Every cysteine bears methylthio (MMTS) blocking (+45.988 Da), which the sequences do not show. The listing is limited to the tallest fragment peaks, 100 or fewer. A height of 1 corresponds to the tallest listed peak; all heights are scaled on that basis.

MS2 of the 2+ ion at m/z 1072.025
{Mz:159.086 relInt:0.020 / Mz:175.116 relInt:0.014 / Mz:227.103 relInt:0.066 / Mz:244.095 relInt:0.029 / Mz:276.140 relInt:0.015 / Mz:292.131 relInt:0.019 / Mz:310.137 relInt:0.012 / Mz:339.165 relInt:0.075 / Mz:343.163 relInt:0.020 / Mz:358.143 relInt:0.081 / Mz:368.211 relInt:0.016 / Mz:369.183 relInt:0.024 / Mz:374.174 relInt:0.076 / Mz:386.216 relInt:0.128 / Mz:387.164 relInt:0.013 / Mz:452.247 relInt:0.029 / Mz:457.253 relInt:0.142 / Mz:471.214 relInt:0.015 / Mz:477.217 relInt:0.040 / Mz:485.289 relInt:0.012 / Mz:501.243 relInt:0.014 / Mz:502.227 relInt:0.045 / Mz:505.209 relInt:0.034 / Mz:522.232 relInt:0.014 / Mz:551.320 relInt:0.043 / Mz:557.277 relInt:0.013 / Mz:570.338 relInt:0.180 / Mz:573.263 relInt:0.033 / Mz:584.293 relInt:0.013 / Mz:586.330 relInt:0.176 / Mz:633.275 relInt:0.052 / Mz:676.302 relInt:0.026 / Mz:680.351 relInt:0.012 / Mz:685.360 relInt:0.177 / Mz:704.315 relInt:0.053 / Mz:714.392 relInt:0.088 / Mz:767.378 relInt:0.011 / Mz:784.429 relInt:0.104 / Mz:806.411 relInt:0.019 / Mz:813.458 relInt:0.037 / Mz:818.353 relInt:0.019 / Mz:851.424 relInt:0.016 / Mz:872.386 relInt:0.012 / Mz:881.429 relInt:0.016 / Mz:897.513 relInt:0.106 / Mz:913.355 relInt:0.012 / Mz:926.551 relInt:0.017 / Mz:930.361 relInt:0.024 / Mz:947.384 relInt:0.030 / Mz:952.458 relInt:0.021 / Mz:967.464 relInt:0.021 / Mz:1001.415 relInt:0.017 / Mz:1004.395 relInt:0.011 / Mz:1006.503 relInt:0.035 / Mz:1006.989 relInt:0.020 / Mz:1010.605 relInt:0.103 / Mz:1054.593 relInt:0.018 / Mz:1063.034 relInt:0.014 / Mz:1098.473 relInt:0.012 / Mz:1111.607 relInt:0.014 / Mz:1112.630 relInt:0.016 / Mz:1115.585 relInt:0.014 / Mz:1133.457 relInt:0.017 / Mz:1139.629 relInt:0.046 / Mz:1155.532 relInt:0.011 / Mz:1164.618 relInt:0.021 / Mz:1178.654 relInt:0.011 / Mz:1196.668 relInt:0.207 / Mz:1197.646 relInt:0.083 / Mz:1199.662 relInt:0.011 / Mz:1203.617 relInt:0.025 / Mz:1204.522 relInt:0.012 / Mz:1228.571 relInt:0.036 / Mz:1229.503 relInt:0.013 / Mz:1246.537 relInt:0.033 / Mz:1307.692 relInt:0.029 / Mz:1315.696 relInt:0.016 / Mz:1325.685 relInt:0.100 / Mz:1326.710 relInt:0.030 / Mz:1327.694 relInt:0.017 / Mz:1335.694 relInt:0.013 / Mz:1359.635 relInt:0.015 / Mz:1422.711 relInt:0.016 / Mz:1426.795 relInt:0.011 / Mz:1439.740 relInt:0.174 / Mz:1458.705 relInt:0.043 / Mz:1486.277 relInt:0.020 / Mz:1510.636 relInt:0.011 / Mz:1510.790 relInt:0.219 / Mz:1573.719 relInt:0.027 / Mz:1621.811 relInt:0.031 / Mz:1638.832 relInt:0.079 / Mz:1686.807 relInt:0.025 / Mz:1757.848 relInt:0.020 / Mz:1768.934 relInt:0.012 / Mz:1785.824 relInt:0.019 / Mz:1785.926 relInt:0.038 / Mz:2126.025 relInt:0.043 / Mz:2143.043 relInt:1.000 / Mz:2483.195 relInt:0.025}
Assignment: MPEFQANEGEILVDIAPNR
ID confidence: almost certain
Mods: none; Elemental formula: C93H147N25O31S; Calculated monoisotopic mass: 2142.0416 Da; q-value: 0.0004; Neutral mass: 2142.035 Da; Order not shown by the fragments: P2-E3, P17-N18
Peak identities: 175.12 -> y1 | 227.10 -> int. PE | 244.10 -> int. NE | 358.14 -> b3 | 369.18 -> y3-NH3 | 374.17 -> int. PEF | 386.22 -> y3 | 457.25 -> y4 | 477.22 -> a4 | 502.23 -> int. PEFQ | 505.21 -> b4 | 570.34 -> y5 | 573.26 -> int. PEFQA | 633.28 -> b5 | 676.30 -> a6 | 685.36 -> y6 | 704.32 -> b6 | 784.43 -> y7 | 818.35 -> b7 | 897.51 -> y8 | 930.36 -> b8-NH3 | 947.38 -> b8 | 1004.40 -> b9 | 1006.50 -> y18(2+) | 1006.99 -> y18(2+) M+1 | 1010.61 -> y9 | 1063.03 -> parent-H2O(2+) | 1133.46 -> b10 | 1139.63 -> y10 | 1178.65 -> y11-H2O | 1196.67 -> y11 | 1229.50 -> b11-NH3 | 1246.54 -> b11 | 1307.69 -> y12-H2O | 1325.69 -> y12 | 1326.71 -> y12 M+1 | 1327.69 -> y12 M+2 | 1359.64 -> b12 | 1422.71 -> y13-NH3 | 1439.74 -> y13 | 1458.71 -> b13 | 1510.79 -> y14 | 1573.72 -> b14 | 1621.81 -> y15-NH3 | 1638.83 -> y15 | 1686.81 -> b15 | 1757.85 -> b16 | 1768.93 -> y16-NH3 | 1785.93 -> y16 | 2143.04 -> parent

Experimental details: Organism of origin: Trypanosoma brucei. Sample details: genotype: PIH1D1 RNAi knockdown. For digestion, trypsin was used. Measurements were performed with TripleTOF 5600 as the instrument.